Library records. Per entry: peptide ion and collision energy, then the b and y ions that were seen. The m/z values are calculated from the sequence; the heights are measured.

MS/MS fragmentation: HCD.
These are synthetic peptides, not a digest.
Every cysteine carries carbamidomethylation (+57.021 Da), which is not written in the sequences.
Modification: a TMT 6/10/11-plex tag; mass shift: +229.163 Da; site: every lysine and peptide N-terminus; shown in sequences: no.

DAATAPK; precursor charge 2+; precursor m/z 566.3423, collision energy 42
- 345.197 | 40 (b1)
- 376.276 | 56 (y1)
- 416.234 | 28 (b2)
- 473.328 | 100 (y2)
- 487.271 | 20 (b3)
- 544.366 | 11 (y3)
- 588.319 | 52 (b4)
- 645.413 | 16 (y4)
- 659.356 | 54 (b5)
- 716.450 | 9 (y5)
- 787.488 | 16 (y6)

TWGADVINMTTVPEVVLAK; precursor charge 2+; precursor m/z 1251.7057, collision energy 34
- 331.218 | 14 (b1)
- 376.276 | 33 (y1)
- 447.313 | 29 (y2)
- 517.297 | 9 (b2)
- 560.397 | 27 (y3)
- 574.319 | 5 (b3)
- 645.356 | 13 (b4)
- 659.465 | 17 (y4)
- 758.534 | 9 (y5)
- 760.383 | 64 (b5)
- 859.451 | 39 (b6)
- 972.535 | 34 (b7)
- 984.629 | 100 (y7)
- 1083.698 | 13 (y8)
- 1086.578 | 21 (b8)
- 1184.745 | 11 (y9)
- 1217.619 | 16 (b9)
- 1285.793 | 16 (y10)
- 1318.666 | 8 (b10)
- 1416.833 | 8 (y11)
- 1419.714 | 12 (b11)
- 1518.782 | 21 (b12)
- 1530.876 | 15 (y12)
- 1643.960 | 8 (y13)

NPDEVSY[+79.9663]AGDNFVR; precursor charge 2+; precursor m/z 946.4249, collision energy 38
- 175.119 | 42 (y1)
- 274.187 | 8 (y2)
- 344.213 | 100 (b1)
- 421.256 | 11 (y3)
- 441.266 | 7 (b2)
- 535.299 | 75 (y4)
- 556.293 | 40 (b3)
- 650.326 | 5 (y5)
- 685.335 | 27 (b4)
- 707.347 | 6 (y6)
- 778.384 | 8 (y7)
- 784.404 | 22 (b5)
- 871.436 | 8 (b6)
- 1021.414 | 3 (y8)
- 1108.446 | 11 (y9)
- 1114.466 | 5 (b7)
- 1185.503 | 2 (b8)
- 1207.514 | 6 (y10)
- 1336.557 | 8 (y11)
- 1357.551 | 6 (b10)
- 1548.637 | 19 (y13)

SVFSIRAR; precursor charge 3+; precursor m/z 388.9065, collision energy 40
- 175.119 | 62 (y1)
- 201.632 | 3 (y3^2)
- 246.156 | 28 (y2)
- 258.174 | 5 (y4^2)
- 301.690 | 5 (y5^2)
- 317.202 | 100 (b1)
- 375.224 | 15 (y6^2)
- 402.257 | 3 (y3)
- 416.271 | 94 (b2)
- 424.759 | 9 (y7^2)
- 460.282 | 2 (b6^2)
- 515.341 | 2 (y4)
- 563.339 | 32 (b3)
- 602.373 | 10 (y5)
- 650.371 | 14 (b4)
- 749.442 | 10 (y6)
- 763.455 | 2 (b5)
- 848.510 | 2 (y7)

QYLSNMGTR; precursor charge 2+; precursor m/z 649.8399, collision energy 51
- 175.119 | 60 (y1)
- 276.167 | 6 (y2)
- 333.188 | 7 (y3)
- 358.229 | 100 (b1)
- 464.229 | 8 (y4)
- 521.292 | 69 (b2)
- 578.271 | 4 (y5)
- 634.376 | 23 (b3)
- 665.304 | 4 (y6)
- 721.408 | 13 (b4)
- 778.388 | 3 (y7)
- 835.451 | 8 (b5)
- 941.451 | 2 (y8)